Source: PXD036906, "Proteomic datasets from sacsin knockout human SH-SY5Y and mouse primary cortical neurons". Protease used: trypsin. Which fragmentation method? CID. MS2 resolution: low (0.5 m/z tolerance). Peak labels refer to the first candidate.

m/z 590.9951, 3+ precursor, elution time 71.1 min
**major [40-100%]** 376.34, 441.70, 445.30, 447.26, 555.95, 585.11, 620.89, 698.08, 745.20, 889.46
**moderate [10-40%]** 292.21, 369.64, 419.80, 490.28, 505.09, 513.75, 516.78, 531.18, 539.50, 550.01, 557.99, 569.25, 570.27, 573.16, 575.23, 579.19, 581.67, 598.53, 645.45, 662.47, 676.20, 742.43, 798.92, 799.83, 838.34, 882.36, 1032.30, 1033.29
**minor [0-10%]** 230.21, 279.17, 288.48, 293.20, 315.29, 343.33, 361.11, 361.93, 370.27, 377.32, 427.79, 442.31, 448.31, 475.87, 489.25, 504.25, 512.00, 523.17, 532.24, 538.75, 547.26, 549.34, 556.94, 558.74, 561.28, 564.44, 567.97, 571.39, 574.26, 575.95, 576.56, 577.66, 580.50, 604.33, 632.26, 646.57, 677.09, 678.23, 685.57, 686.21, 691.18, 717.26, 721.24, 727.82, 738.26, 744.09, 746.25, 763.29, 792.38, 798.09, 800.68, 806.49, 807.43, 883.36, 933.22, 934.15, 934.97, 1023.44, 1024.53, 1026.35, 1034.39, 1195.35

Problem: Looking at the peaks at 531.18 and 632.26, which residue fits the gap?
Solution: The two peaks differ by 101.08; this matches threonine (T), residue mass 101.05.

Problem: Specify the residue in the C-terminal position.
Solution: R, that is, arginine.

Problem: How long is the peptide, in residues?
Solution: Its length is 13 residues.

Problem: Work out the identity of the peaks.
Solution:
m/z 441.70: b6^2
m/z 445.30: y7^2
m/z 490.28: b7^2
m/z 513.75: y8^2
m/z 531.18: b3
m/z 532.24: b3+i
m/z 570.27: y9^2
m/z 585.11: p-H2O^3
m/z 620.89: y10^2
m/z 632.26: b4
m/z 742.43: b11^2
m/z 745.20: b5
m/z 746.25: b5+i
m/z 792.38: y6
m/z 798.92: b12^2
m/z 882.36: b6
m/z 883.36: b6+i
m/z 889.46: y7
m/z 1026.35: y8

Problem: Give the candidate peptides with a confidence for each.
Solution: (tmt)-VSDTIHPNNYLIR - 99%

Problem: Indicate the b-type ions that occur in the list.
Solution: b3, b4, b5, b6, b7, b11 and b12.